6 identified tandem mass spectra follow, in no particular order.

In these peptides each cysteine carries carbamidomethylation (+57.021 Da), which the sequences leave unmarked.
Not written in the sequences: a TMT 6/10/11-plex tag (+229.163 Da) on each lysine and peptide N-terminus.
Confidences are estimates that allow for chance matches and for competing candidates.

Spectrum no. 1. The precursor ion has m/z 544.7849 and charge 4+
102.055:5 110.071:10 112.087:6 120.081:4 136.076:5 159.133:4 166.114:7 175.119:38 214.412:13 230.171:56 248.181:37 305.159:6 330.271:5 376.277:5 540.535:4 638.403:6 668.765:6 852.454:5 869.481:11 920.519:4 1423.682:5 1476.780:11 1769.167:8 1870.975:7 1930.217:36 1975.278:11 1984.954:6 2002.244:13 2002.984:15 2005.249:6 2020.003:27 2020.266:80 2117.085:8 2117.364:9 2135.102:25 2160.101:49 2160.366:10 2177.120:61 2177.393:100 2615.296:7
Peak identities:
mz,ion
175.119,y1 +R
920.519,y5
869.481,b5
1870.975,b11
852.454,b5-NH3
1984.954,b12-NH3
540.535,precursor-NH3++++
102.055,Imm-E
112.087,Imm-R-NH3
230.171,tag ion
Plausible peptides:
#1 RPRDDEEEEQKMR (90%)
PTMs: only the fixed ones | Mass error: -0.1 ppm | Matched intensity: 20% | Source protein: Beta-catenin-like protein 1 (CTNNBL1, Q8WYA6) | Residues: 17-29 | Observed mass: 2175.110 Da

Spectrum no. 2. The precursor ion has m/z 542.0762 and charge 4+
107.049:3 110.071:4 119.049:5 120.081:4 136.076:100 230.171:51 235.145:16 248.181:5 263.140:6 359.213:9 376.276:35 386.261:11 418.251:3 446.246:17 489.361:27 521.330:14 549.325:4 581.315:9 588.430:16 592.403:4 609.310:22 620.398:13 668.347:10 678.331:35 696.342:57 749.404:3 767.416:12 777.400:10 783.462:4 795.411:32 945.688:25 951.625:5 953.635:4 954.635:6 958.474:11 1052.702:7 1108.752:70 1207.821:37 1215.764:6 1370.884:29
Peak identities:
mz,ion
376.276,y1 +K
489.361,y2 +L
588.430,y3 +V
945.688,y4 +K
1108.752,y5 +Y
1207.821,y6 +V
1370.884,y7 +Y
359.213,b1 +E
446.246,b2 +S
609.310,b3 +Y
696.342,b4 +S
795.411,b5 +V
958.474,b6 +Y
678.331,b4-H2O
777.400,b5-H2O
418.251,a2
581.315,a3
668.347,a4
767.416,a5
235.145,int VY-CO
263.140,int VY
521.330,int YK
620.398,int VYK
783.462,int YVYK
136.076,Imm-Y
230.171,tag ion
Plausible peptides:
#1 ESYSVYVYKVLK (99%)
PTMs: only the fixed ones | Mass error: +0.2 ppm | Matched intensity: 90% | Observed mass: 2164.276 Da

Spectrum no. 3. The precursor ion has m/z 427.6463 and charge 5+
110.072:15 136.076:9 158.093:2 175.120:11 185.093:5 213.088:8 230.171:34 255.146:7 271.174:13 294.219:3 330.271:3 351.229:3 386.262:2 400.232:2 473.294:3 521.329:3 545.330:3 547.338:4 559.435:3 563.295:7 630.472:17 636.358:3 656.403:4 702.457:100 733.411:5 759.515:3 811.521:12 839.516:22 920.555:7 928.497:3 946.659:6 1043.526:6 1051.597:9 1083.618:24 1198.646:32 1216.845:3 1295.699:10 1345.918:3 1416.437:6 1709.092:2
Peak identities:
mz,ion
175.120,y1 +R
400.232,y3 +QP
563.295,y4 +Y
920.555,y5 +K
1083.618,y6 +Y
1198.646,y7 +D
1295.699,y8 +P
294.219,b1++ +K
702.457,b2 +D
839.516,b3 +H
1051.597,b5 +PD
158.093,y1-NH3
255.146,y2-NH3
559.435,a1
811.521,a3
185.093,int PD-CO
213.088,int PD
521.329,int YK
636.358,int DYK
733.411,int PDYK
110.072,Imm-H
136.076,Imm-Y
230.171,tag ion
Plausible peptides:
#1 KDHPDYKYQPR (99%)
PTMs: only the fixed ones | Mass error: +0.5 ppm | Matched intensity: 80% | Observed mass: 2133.195 Da

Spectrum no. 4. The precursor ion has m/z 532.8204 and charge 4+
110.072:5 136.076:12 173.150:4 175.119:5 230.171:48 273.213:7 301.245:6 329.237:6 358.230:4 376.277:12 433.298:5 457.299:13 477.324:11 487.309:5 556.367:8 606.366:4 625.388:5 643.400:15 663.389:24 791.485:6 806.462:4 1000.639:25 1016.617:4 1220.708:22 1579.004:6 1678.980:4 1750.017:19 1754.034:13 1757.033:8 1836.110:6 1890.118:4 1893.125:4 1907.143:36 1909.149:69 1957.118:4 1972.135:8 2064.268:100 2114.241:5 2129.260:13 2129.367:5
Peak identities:
mz,ion
376.277,y1 +K
433.298,y2 +G
358.230,b1 +Q
1754.034,y9-NH3
230.171,tag ion
Plausible peptides:
#1 QEAEKM(+15.99)FKGK (90%)
PTMs: oxidation on M6 | Mass error: -0.4 ppm | Matched intensity: 14% | Source protein: U2 small nuclear ribonucleoprotein A' (SNRPA1, P09661) | Residues: 156-165 | Observed mass: 2127.252 Da

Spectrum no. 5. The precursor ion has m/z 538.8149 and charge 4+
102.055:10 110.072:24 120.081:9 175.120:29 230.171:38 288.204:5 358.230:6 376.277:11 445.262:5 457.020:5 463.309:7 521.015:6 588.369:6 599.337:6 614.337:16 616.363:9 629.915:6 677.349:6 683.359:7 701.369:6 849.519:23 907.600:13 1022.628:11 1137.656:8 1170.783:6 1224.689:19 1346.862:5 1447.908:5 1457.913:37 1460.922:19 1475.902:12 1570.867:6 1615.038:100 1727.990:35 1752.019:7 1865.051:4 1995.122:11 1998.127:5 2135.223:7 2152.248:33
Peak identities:
mz,ion
175.120,y1 +R
288.204,y2 +L
677.349,y5 +HDH
616.363,b3 +RTE
1346.862,b7
1475.902,b8 +E
1727.990,b10 +HD
1865.051,b11 +H
599.337,b3-NH3
588.369,a3
1447.908,a8
2152.248,precursor
102.055,Imm-E
110.072,Imm-H
120.081,Imm-F
230.171,tag ion
Plausible peptides:
#1 RTELFLKEHDHLR (99%)
PTMs: only the fixed ones | Mass error: -0.6 ppm | Matched intensity: 40% | Source protein: Golgi SNAP receptor complex member 1 (GOSR1, O95249) | Residues: 159-171 | Observed mass: 2151.230 Da

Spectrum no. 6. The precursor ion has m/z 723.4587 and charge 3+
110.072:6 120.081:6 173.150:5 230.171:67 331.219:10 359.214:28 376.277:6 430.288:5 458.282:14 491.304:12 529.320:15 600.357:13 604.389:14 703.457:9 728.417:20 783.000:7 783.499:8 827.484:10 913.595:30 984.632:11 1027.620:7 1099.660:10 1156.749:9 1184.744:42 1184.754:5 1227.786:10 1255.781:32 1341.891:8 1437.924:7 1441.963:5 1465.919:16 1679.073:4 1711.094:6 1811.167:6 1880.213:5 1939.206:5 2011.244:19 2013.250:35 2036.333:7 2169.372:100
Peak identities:
mz,ion
491.304,y2 +KD
604.389,y3 +L
703.457,y4 +V
913.595,y6 +PL
984.632,y7 +A
1341.891,y8 +K
1711.094,y12
359.214,b1 +E
458.282,b2 +V
529.320,b3 +A
600.357,b4 +A
728.417,b5 +Q
827.484,b6 +V
1184.744,b7 +K
1255.781,b8 +A
1465.919,b10 +PL
783.000,b11++ +V
331.219,a1
430.288,a2
1156.749,a7
1227.786,a8
1437.924,a10
230.171,tag ion
783.499,b11++ isotope
Plausible peptides:
#1 EVAAQVKAPLVLKD (99%)
PTMs: only the fixed ones | Mass error: -0.3 ppm | Matched intensity: 63% | Source protein: Parkinson disease protein 7 (PARK7, Q99497) | Residues: 176-189 | Observed mass: 2167.354 Da

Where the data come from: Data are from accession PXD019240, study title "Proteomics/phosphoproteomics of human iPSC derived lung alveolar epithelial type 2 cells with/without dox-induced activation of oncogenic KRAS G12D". Taxonomy: Homo sapiens. The proteins underwent trypsin digestion. Source instrument: Q Exactive HF-X. Fragment peaks have been charge-reduced to 1+ wherever their charge could be determined.